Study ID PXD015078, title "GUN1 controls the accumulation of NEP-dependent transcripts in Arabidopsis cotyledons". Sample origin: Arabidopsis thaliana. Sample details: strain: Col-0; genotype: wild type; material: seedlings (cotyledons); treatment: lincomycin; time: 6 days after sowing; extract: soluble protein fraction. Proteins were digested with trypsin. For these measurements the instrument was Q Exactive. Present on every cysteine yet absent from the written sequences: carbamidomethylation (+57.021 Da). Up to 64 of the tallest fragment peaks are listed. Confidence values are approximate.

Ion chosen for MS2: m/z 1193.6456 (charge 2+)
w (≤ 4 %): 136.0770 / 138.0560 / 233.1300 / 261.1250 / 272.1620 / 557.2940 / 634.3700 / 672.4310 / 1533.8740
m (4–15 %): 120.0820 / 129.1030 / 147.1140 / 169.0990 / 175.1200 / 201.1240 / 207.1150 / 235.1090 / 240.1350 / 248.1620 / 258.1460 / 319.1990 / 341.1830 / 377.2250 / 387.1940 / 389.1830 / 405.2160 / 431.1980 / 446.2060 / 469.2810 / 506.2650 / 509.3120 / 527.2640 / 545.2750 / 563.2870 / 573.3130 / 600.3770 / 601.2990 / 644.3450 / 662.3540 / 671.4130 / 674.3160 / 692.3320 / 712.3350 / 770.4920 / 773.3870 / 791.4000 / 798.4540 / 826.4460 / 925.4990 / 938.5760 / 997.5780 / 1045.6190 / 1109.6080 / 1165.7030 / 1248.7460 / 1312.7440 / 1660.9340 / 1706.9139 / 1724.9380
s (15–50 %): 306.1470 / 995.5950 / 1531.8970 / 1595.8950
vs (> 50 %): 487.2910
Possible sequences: {"SFAVTGVEPSVM[+15.9949]GIGPAVAIPAATK": "confident, 99%"}
Modified residues: oxidation on M12
Chemical formula: C107H176N26O33S
Matched intensity: 77%
Cleavages seen: 17 of 24
Measured neutral mass: 2385.277 Da
Interpreted peaks: y5 (487.2910), y11 (995.5950), y17 (1595.8950), b3 (306.1470), y17-CH4SO (1531.8970), y6 (600.3770), b6-H2O (545.2750), b2 (235.1090), b6 (563.2870), y13 (1165.7030), y7 (671.4130), y17 2+ (798.4540), y10 (938.5760), y14 (1312.7440), b7-H2O (644.3450), b7 (662.3540), b4 (405.2160), y18 (1724.9380), b8 (791.4000), y3 (319.1990), immonium F (120.0820), b8-H2O (773.3870), y1-H2O (129.1030), int(PAAT) (341.1830), int(PAA) (240.1350), y5-H2O (469.2810), y2 (248.1620), int(VTG) (258.1460), int(PSVM[+15.9949]) (431.1980), y18-CH4SO (1660.9340), a2 (207.1150), y1 (147.1140), y14-CH4SO (1248.7460), int(PA) (169.0990), y18-H2O (1706.9139), int(VT) (201.1240), b5 (506.2650), int(AVT) (272.1620)